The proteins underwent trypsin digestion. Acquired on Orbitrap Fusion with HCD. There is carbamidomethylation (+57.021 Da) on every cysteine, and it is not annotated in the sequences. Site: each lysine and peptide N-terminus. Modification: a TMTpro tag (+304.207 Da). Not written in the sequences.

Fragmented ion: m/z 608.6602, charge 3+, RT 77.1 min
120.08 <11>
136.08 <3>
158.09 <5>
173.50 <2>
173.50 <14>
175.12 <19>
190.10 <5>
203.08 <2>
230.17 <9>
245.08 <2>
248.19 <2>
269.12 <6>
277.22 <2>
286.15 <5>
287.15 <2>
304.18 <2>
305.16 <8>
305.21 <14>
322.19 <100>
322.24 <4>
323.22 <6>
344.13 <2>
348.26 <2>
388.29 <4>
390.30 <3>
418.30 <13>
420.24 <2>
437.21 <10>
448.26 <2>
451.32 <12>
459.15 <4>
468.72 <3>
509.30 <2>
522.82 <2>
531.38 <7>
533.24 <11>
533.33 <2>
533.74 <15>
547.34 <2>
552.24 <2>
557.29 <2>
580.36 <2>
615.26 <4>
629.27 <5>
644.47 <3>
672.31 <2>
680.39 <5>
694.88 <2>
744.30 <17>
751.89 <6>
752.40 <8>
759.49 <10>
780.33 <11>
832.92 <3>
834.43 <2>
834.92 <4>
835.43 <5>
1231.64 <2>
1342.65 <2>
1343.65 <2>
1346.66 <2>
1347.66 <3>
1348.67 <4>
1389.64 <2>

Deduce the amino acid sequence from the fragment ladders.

Precursor m/z 608.6602, charge 3+, neutral mass 1822.959 Da.

y ladder, starting at 19.018 for water plus a proton, read from the C-terminus:
y1 175.12: +156.10 = R
y2 322.19: +147.07 = F
y3 437.21: +115.02 = D
y4 552.24: +115.03 = D
y6 780.33: +228.09 = possibly M + P, or N + N
The gap from the last y ion to the whole peptide (MH+) is 1043.64, which corresponds to a gap of unknown composition

b ladder, read from the N-terminal end, beginning with a proton (1.007):
b1 418.30: +417.29 = L/I with the terminal +304.21
b2 531.38: +113.08 = L/I
b3 644.47: +113.09 = L/I
b4 759.49: +115.02 = D

Joining the ladders at b 759.49 and y 780.33: 285.15 = possibly E + R, or V + W

What the steps support is LLLD(285.15 Da)(228.09 Da)DDFR; they leave the rest open. I and L are not distinguished.

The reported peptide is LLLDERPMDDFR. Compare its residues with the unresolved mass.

The gap of 285.15 is ER, calculated 285.144.
The gap of 228.09 is PM, calculated 228.093.
Calculated mass 1822.957 Da; observed 1822.959 Da.

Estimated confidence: 0.99
Peak identities:
  175.12 y1
  322.19 y2
  437.21 y3
  552.24 y4
  780.33 y6
  468.72 y7++
  533.24 y8++
  418.30 b1
  531.38 b2
  644.47 b3
  759.49 b4
  522.82 b6++
  751.89 b10++
  158.09 y1-NH3
  304.18 y2-H2O
  305.16 y2-NH3
  1389.64 y11-NH3
  390.30 a1
  245.08 internal DE
  286.15 internal ER
  344.13 internal PMD
  459.15 internal PMDD
  120.08 immonium F
  305.21 tag ion
  533.74 y8++ isotope
  752.40 b10++ isotope